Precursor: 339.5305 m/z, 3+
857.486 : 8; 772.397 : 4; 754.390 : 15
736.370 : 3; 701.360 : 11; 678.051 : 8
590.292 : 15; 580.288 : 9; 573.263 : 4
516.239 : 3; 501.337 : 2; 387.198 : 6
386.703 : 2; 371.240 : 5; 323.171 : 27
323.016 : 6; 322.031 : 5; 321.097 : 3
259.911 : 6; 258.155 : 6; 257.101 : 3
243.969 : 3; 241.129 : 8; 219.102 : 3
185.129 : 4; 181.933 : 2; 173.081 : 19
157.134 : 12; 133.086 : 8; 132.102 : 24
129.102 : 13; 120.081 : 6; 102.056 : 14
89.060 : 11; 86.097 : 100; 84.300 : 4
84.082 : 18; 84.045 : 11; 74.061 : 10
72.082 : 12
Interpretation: TREEGKALL
Match probability: 0.99
PTMs: none; Calculated monoisotopic mass: 1015.5662 Da; Mass error: +3.4 ppm; Intensity explained: 59%; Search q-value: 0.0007; Species: Homo sapiens; Measured neutral mass: 1015.570 Da
Annotation: immonium L/I 86.10, y1 132.10, immonium K-NH3 84.08, b7-H2O 754.39, immonium E 102.06, int AL-CO 157.13, b6 701.36, immonium E-H2O 84.05, a1 74.06, b2-NH3 241.13, b2 258.16, b3 387.20, b5 573.26, int AL 185.13, b7 772.40, b4 516.24, b7^2 386.70, y5 501.34

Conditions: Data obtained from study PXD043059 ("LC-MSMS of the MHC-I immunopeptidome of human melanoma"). Sample organism: Homo sapiens. Experimental condition: extract: MHC class I immunoprecipitated peptides. Which protease was used? None; the peptides were measured undigested. Spectra were acquired on orbitrap.